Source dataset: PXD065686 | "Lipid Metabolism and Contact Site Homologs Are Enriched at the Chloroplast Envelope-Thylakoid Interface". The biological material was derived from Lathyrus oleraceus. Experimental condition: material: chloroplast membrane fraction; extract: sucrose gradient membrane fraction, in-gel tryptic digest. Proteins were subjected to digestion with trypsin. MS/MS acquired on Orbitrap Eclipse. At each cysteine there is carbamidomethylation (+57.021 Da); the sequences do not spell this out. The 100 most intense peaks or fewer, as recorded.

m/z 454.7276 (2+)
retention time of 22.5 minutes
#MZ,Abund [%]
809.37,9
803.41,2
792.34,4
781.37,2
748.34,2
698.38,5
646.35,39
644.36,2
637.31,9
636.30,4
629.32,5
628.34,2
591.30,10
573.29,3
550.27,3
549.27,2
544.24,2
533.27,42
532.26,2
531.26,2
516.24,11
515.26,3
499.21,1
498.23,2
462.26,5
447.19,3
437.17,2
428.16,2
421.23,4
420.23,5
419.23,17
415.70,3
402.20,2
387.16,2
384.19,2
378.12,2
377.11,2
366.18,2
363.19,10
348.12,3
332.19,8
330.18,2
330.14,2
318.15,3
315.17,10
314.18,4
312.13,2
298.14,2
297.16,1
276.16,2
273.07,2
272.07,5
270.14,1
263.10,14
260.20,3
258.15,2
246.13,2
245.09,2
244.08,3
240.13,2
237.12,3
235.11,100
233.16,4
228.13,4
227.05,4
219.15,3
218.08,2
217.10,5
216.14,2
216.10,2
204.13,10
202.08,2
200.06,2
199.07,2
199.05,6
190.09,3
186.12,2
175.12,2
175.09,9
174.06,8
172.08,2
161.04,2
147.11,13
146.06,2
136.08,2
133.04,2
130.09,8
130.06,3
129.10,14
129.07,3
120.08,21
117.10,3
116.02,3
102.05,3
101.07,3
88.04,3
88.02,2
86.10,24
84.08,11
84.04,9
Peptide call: DFINSQGK - secure
Modifications: none
Elemental formula: C39H61N11O14
Theoretical neutral mass: 907.4399 Da
From protein: Uncharacterized protein (KIW84_043268, A0A9D5AUG2)
Precursor neutral mass: 907.441 Da
Residues whose order the peaks leave open: D1-F2
Fragment ions: Q-NH3 immonium = 84.04; K-NH3 immonium = 84.08; L/I immonium = 86.10; a1 = 88.04; Q immonium = 101.07; F immonium = 120.08; y1-H2O = 129.10; y1-NH3 = 130.09; y1 = 147.11; y2-H2O = 186.12; internal NS = 202.08; y2 = 204.13; internal SQ = 216.10; internal IN = 228.13; a2 = 235.11; b2-H2O = 245.09; b2 = 263.10; internal NSQ-H2O = 312.13; y3-H2O = 314.18; y3-NH3 = 315.17; internal NSQ = 330.14; y3 = 332.19; internal NSQG = 387.16; y4-NH3 = 402.20; y4 = 419.23; y4 isotope = 420.23; y5-H2O = 515.26; y5-NH3 = 516.24; y5 = 533.27; y6-H2O = 628.34; y6-NH3 = 629.32; y6 = 646.35